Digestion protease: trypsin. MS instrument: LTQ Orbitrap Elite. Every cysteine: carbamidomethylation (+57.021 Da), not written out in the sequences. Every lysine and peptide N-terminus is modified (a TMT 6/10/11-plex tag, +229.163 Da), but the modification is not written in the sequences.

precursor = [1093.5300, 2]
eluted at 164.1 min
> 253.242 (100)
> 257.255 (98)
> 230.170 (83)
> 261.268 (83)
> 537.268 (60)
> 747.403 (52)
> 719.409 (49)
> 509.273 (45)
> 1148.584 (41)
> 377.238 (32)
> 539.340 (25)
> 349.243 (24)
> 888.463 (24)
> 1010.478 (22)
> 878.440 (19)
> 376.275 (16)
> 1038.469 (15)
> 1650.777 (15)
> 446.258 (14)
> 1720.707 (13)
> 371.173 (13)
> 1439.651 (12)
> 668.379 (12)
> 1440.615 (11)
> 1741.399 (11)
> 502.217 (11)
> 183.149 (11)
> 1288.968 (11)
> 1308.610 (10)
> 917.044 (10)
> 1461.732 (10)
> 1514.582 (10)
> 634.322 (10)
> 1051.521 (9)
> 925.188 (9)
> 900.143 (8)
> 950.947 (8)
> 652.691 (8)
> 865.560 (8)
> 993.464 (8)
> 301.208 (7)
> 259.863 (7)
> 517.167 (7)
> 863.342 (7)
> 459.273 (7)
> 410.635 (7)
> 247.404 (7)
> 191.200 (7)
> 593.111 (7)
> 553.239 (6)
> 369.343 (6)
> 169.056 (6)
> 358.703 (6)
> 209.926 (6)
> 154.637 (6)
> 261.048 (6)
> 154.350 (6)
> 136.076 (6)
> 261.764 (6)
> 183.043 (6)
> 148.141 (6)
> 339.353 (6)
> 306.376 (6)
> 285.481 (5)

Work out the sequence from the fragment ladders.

In neutral form, the 2+ precursor at m/z 1093.5300 has a mass of 2185.045 Da.

y series from the C-terminal end, starting value H2O + H+ (19.018):
y1 376.275: +357.257 = K(+229.16)
y2 539.340: +163.065 = Y
y3 668.379: +129.039 = E
y5 888.463: +220.084 = possibly G + Y
y6 1051.521: +163.058 = Y
y7 1148.584: +97.063 = P
y8 1308.610: +160.026 = C(+57.02)
y9 1439.651: +131.041 = M
The last y ion falls 746.40 short of MH+, which corresponds to residues not identified by this step

b series from the N-terminal end, starting value H+ (1.007):
b1 377.238: +376.231 = F with the terminal +229.16
b2 537.268: +160.030 = C(+57.02)
b3 634.322: +97.054 = P
b4 747.403: +113.081 = L/I
b5 878.440: +131.037 = M
b6 1038.469: +160.029 = C(+57.02)

Result: FCPLMCPY[220.084]EYK, incomplete where a mass is shown. L is written for L/I.

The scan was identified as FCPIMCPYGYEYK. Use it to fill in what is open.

GY accounts for the 220.084 gap (calc. 220.085).
Whole peptide: calculated 2185.045 Da, measured 2185.045.

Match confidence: 0.99
Fragment assignments: 136.076: Y immonium, 230.170: tag ion, 349.243: a1, 371.173: internal CPI, 376.275: y1, 377.238: b1, 502.217: internal CPIM, 509.273: a2, 537.268: b2, 539.340: y2, 634.322: b3, 668.379: y3, 719.409: a4, 747.403: b4, 878.440: b5, 888.463: y5, 1010.478: a6, 1038.469: b6, 1051.521: y6, 1148.584: y7, 1308.610: y8, 1439.651: y9